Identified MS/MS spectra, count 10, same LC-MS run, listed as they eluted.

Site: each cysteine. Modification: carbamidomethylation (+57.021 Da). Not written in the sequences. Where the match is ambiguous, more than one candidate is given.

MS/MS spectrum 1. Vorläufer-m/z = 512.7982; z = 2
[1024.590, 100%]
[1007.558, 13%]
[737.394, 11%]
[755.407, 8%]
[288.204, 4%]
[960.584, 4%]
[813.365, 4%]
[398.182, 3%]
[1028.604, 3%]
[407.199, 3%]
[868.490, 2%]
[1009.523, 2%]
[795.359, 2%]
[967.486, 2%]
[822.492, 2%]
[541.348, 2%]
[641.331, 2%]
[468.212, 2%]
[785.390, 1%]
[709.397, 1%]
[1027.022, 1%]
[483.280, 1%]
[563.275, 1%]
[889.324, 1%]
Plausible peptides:
1. RIPGSPEIR 90%
Theoretical neutral mass: 1023.5825 Da
Precursor neutral mass: 1023.582 Da
Fragment ions: 1024.590 (p) | 737.394 (b7) | 755.407 (y7) | 288.204 (y2) | 868.490 (y8) | 641.331 (y6-NH3) | 709.397 (a7)

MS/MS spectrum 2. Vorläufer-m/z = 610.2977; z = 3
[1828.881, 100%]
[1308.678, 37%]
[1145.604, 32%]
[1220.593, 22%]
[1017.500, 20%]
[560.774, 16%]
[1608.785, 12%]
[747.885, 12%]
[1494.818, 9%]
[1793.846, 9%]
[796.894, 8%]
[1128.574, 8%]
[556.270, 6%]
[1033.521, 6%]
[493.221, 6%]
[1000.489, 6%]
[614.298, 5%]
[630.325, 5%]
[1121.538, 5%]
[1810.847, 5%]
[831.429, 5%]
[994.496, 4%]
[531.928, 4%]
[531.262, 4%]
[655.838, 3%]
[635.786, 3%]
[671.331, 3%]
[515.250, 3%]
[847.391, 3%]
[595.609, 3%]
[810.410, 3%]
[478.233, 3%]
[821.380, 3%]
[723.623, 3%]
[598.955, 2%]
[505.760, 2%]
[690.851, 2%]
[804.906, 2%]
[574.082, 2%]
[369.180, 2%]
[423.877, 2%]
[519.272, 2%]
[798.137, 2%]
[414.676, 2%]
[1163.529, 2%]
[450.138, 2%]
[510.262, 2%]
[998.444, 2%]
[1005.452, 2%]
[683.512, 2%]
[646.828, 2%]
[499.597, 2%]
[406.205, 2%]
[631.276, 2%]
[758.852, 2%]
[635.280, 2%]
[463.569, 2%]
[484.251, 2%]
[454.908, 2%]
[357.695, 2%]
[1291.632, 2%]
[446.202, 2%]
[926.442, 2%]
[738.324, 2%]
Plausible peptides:
1. GYNWYKGETVDANRR 90%
Theoretical neutral mass: 1827.8652 Da
Precursor neutral mass: 1827.871 Da
Fragment ions: 1828.881 (p) | 1308.678 (y11) | 1145.604 (y10) | 1017.500 (y9) | 1608.785 (y13) | 747.885 (y12^2+) | 1128.574 (y10-NH3) | 1000.489 (y9-NH3) | 614.298 (y5-NH3) | 831.429 (y7) | 478.233 (int(YKGE)) | 804.906 (y13^2+) | 998.444 (b8) | 1291.632 (y11-NH3)

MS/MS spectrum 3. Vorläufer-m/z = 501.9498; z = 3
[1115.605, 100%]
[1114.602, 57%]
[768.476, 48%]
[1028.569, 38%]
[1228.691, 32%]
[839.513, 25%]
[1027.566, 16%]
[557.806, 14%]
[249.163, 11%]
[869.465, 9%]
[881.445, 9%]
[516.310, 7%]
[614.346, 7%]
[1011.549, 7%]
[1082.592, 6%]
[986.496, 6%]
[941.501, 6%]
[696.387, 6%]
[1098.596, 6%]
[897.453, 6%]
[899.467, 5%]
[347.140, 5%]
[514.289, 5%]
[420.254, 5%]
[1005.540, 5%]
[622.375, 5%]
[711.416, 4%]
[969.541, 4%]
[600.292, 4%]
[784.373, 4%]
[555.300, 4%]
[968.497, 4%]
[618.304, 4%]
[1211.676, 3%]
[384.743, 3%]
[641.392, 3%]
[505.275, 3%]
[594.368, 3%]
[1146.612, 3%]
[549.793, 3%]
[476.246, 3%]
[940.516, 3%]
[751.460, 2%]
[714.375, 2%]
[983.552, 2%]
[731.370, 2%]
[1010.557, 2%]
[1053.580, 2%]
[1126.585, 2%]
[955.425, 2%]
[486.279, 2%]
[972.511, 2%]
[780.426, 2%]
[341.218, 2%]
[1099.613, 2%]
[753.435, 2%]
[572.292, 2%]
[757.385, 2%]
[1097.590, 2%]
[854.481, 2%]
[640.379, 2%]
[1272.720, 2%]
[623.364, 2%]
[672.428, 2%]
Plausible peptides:
1. IYISGMAPRPSLAK 90%
Theoretical neutral mass: 1502.8279 Da
Precursor neutral mass: 1502.828 Da
Fragment ions: 1114.602 (y11) | 768.476 (y7) | 839.513 (y8) | 1027.566 (y10) | 557.806 (y11^2+) | 249.163 (a2) | 614.346 (y12^2+) | 347.140 (int(SGMA)) | 514.289 (y10^2+) | 420.254 (y8^2+) | 384.743 (y7^2+) | 505.275 (y10-H2O^2+) | 751.460 (y7-NH3) | 1010.557 (y10-NH3) | 972.511 (b9-NH3) | 1097.590 (y11-NH3)

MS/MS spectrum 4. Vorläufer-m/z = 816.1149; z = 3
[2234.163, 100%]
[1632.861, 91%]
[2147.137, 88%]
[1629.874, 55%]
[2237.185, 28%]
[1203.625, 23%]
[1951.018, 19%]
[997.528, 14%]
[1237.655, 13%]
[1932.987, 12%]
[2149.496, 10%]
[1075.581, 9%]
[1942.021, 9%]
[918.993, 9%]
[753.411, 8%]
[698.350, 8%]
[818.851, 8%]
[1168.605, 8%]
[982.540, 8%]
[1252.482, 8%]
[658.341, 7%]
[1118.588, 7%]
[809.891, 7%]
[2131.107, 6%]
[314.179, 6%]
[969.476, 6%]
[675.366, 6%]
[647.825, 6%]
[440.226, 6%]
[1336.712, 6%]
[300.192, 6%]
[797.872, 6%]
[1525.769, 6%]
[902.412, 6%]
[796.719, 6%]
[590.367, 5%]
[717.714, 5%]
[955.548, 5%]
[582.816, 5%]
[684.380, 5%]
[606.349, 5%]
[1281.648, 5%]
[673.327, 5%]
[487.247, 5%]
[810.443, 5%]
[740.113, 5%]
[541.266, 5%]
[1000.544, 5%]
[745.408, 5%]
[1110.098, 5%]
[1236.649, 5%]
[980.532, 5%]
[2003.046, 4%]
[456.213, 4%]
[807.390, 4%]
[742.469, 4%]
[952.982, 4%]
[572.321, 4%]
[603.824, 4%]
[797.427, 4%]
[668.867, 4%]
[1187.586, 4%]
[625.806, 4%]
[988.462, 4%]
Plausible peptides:
1. VLSPVDSGNKLVAEGNLYSDKIK 90%
Theoretical neutral mass: 2445.3115 Da
Precursor neutral mass: 2445.323 Da
Fragment ions: 2234.163 (y21) | 2147.137 (y20) | 1951.018 (y18) | 997.528 (b10) | 1237.655 (y11) | 1932.987 (y18-H2O) | 753.411 (y6) | 1336.712 (y12) | 300.192 (b3) | 810.443 (p-NH3^3+) | 980.532 (y8) | 668.867 (y12^2+)

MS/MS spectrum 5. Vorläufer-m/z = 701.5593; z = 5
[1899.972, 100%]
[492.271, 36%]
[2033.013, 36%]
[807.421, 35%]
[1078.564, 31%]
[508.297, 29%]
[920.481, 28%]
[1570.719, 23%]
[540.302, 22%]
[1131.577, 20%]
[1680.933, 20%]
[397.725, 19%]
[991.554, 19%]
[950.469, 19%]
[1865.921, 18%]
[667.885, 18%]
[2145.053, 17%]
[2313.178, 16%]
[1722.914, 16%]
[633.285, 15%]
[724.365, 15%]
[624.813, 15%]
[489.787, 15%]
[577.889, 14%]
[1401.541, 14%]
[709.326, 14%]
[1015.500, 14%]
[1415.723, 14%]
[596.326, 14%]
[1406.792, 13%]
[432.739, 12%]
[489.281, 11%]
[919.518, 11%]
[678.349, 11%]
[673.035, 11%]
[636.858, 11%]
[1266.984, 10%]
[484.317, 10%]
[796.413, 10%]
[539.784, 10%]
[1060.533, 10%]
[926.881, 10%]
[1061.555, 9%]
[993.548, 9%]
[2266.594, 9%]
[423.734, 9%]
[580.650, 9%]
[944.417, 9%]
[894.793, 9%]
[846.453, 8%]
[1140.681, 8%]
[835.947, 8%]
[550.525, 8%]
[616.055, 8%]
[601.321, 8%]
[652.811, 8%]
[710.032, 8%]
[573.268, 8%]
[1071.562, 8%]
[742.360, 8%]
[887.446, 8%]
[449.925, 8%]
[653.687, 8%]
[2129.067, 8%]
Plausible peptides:
1. GHGKKVADALTNAVAHVDDMPNALSALSDLHAHK 90%
Theoretical neutral mass: 3502.7739 Da
Precursor neutral mass: 3502.760 Da
Fragment ions: 1899.972 (b19) | 492.271 (y4) | 807.421 (y7) | 1078.564 (y10) | 508.297 (b5) | 920.481 (y8) | 950.469 (b19^2+) | 2313.178 (b23) | 596.326 (y11^2+) | 432.739 (b9^2+) | 489.281 (b10^2+) | 539.784 (y10^2+) | 1060.533 (y10-H2O) | 1061.555 (b11-NH3) | 423.734 (b9-H2O^2+) | 846.453 (b9-H2O) | 710.032 (b21^3+)

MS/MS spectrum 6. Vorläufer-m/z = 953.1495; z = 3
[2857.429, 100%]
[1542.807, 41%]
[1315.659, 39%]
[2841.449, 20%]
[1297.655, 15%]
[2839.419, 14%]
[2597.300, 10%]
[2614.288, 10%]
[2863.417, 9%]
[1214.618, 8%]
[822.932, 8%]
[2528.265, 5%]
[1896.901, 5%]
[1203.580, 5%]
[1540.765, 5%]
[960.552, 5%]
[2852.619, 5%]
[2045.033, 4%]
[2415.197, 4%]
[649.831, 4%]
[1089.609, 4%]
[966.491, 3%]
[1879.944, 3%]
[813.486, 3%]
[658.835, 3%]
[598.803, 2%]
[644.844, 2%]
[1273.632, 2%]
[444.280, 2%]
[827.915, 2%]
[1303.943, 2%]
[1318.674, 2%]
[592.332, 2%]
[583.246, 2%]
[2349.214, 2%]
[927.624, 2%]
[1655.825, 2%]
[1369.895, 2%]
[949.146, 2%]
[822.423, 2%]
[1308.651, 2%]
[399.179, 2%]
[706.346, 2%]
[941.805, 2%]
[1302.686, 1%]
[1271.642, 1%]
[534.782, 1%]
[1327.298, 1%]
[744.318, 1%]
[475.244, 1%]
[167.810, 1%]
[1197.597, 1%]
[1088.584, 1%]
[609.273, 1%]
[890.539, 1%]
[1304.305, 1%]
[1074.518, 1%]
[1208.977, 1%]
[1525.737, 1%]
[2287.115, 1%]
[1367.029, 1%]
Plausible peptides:
1. FNHLGHIFTFTPQNNEFQLQLSPK 99%
Theoretical neutral mass: 2856.4347 Da
Precursor neutral mass: 2856.427 Da
Fragment ions: 1542.807 (y13) | 1315.659 (b11) | 1297.655 (b11-H2O) | 2597.300 (b22-NH3) | 2614.288 (b22) | 1214.618 (b10) | 1540.765 (b13) | 960.552 (y8) | 649.831 (b11-NH3^2+) | 1089.609 (y9) | 966.491 (b8) | 813.486 (y7) | 598.803 (b10-H2O^2+) | 444.280 (y4) | 827.915 (b14^2+) | 583.246 (int(PQNNE)) | 822.423 (y14^2+) | 399.179 (b3) | 706.346 (b6) | 475.244 (b8-NH3^2+) | 1197.597 (b10-NH3) | 1525.737 (y13-NH3)

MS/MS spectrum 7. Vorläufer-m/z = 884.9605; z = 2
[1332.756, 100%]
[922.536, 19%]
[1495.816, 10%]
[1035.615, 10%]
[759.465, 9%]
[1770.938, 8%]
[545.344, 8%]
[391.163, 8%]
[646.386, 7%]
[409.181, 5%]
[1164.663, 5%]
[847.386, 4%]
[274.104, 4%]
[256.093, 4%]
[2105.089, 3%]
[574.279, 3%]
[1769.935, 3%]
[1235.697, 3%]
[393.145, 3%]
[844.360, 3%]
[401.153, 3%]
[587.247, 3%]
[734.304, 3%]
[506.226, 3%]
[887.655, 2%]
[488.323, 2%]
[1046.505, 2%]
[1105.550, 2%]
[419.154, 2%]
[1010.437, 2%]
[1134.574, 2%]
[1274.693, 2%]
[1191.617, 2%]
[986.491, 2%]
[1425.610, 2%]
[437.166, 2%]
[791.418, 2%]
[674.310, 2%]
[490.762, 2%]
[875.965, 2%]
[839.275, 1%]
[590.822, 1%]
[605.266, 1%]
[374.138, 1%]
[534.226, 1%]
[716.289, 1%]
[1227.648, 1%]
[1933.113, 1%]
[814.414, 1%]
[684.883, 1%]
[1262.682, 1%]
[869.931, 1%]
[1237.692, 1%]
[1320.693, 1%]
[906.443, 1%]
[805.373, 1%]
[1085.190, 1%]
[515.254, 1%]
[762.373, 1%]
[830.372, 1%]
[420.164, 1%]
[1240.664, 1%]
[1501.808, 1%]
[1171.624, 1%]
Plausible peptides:
1. GDTYPAELYITGSILR 99%
Theoretical neutral mass: 1767.9043 Da
Precursor neutral mass: 1767.906 Da
Fragment ions: 1332.756 (y12) | 922.536 (y8) | 1495.816 (y13) | 1035.615 (y9) | 759.465 (y7) | 545.344 (y5) | 646.386 (y6) | 1164.663 (y10) | 847.386 (b8) | 274.104 (b3) | 256.093 (b3-H2O) | 1235.697 (y11) | 587.247 (b6-H2O) | 734.304 (b7) | 506.226 (a5) | 488.323 (y4) | 419.154 (b4-H2O) | 1010.437 (b9) | 437.166 (b4) | 875.965 (p-H2O^2+) | 605.266 (b6) | 534.226 (b5) | 716.289 (b7-H2O)

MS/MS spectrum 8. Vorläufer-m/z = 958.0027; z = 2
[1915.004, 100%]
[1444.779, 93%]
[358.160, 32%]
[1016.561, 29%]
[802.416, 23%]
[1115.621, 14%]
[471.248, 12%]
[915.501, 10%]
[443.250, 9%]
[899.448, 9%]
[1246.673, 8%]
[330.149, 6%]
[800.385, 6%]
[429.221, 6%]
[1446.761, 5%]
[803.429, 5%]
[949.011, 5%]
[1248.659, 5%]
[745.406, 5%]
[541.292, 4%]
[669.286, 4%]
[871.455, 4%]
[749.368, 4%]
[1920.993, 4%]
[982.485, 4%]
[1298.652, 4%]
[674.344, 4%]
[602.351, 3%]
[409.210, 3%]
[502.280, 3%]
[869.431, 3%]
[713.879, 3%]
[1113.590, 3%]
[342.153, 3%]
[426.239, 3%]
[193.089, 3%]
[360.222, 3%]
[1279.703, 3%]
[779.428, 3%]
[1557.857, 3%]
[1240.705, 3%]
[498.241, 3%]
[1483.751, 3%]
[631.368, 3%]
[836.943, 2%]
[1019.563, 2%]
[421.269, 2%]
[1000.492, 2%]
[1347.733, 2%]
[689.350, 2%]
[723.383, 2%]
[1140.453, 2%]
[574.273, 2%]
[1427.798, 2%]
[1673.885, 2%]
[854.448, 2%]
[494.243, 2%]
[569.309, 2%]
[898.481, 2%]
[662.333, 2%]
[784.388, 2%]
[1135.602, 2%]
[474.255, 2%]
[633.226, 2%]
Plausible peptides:
1. IEDLPTMVTLGNSFLHK 99%
Theoretical neutral mass: 1913.9921 Da
Precursor neutral mass: 1913.991 Da
Fragment ions: 1915.004 (p) | 1444.779 (y13) | 358.160 (b3) | 1016.561 (y9) | 802.416 (y7) | 1115.621 (y10) | 471.248 (b4) | 915.501 (y8) | 443.250 (a4) | 899.448 (b8) | 1246.673 (y11) | 330.149 (int(PTM)) | 800.385 (b7) | 429.221 (int(PTMV)) | 949.011 (p-H2O^2+) | 745.406 (y6) | 982.485 (b9-H2O) | 713.879 (y13-H2O^2+) | 1113.590 (b10) | 779.428 (y14^2+) | 1557.857 (y14) | 631.368 (y5) | 836.943 (y15^2+) | 1000.492 (b9) | 1347.733 (y12) | 898.481 (y8-NH3)

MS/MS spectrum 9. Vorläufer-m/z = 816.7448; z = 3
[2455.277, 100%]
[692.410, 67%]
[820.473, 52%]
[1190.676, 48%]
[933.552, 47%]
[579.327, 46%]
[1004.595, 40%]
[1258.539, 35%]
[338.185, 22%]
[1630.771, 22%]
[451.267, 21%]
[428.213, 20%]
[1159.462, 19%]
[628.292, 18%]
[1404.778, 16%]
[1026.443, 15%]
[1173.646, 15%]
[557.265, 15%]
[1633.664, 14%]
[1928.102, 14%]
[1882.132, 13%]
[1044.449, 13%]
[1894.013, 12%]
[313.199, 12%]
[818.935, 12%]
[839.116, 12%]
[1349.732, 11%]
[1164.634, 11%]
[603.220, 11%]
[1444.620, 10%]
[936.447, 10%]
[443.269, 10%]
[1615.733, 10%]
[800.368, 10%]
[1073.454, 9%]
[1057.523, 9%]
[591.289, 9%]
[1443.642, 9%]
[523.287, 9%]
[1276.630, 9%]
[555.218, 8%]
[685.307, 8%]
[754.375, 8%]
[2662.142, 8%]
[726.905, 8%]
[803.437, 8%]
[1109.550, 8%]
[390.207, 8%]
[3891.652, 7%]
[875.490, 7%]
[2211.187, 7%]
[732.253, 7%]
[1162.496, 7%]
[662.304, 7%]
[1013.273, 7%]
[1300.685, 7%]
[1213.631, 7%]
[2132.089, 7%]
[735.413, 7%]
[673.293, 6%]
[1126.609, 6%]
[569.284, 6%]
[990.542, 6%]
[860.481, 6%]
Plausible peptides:
1. NALEEAGCQADVWALQLQLYR 90%
Theoretical neutral mass: 2447.1903 Da
Precursor neutral mass: 2447.213 Da
Fragment ions: 692.410 (y5) | 820.473 (y6) | 1190.676 (y9) | 933.552 (y7) | 579.327 (y4) | 1004.595 (y8) | 1258.539 (b12) | 338.185 (y2) | 451.267 (y3) | 428.213 (b4) | 1159.462 (b11) | 628.292 (b6) | 1404.778 (y11) | 1026.443 (b10-H2O) | 1173.646 (y9-NH3) | 557.265 (b5) | 1044.449 (b10) | 1444.620 (b13) | 685.307 (b7) | 803.437 (y6-NH3)

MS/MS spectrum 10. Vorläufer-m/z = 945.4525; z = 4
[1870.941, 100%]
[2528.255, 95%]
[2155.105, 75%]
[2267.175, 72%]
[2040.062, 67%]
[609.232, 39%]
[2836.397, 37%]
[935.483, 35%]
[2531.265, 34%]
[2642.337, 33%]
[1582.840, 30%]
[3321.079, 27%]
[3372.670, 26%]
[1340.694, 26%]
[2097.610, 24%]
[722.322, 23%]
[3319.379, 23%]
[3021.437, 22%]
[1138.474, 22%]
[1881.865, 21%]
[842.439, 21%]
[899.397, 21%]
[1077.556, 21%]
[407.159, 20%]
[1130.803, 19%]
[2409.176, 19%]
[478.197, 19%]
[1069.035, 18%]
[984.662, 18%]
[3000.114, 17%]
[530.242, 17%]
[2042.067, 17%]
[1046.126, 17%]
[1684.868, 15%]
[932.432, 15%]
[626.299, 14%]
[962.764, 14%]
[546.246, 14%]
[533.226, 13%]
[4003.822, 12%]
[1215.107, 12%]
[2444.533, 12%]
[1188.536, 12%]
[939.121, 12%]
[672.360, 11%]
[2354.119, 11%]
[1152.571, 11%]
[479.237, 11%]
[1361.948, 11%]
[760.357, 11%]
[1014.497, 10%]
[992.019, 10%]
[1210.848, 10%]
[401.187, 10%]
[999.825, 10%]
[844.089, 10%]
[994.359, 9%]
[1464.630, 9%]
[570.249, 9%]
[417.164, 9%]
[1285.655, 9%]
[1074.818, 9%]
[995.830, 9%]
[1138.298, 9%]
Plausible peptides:
1. NEYAMIGNNMITCINGIWTELPMCVATHQLKR 90%
Theoretical neutral mass: 3777.7922 Da
Precursor neutral mass: 3777.781 Da
Fragment ions: 2528.255 (y21) | 2267.175 (y19) | 2040.062 (y17) | 609.232 (b5) | 935.483 (y15^2+) | 1582.840 (y13) | 3372.670 (y29) | 1340.694 (y11) | 722.322 (b6) | 1138.474 (b10) | 842.439 (y14^2+) | 1077.556 (y18^2+) | 407.159 (b3) | 2409.176 (y20-H2O) | 478.197 (b4) | 1069.035 (y18-NH3^2+) | 479.237 (int(YAMI)) | 992.019 (y16^2+)

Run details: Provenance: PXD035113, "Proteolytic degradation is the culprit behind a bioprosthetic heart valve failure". Taxonomy: Homo sapiens. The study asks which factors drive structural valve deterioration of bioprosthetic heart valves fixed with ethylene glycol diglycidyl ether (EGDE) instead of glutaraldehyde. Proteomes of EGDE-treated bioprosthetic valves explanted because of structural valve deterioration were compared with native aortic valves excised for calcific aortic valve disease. Leaflet tissue homogenised in T-PER with protease inhibitors, acetone precipitation, urea, DTT/iodoacetamide, trypsin digestion, C18 ZipTip desalting; nanoUHPLC C18 (Bruker Fifteen column), timsTOF Pro DDA-PASEF, positive mode. The peptides come from proteins digested with trypsin.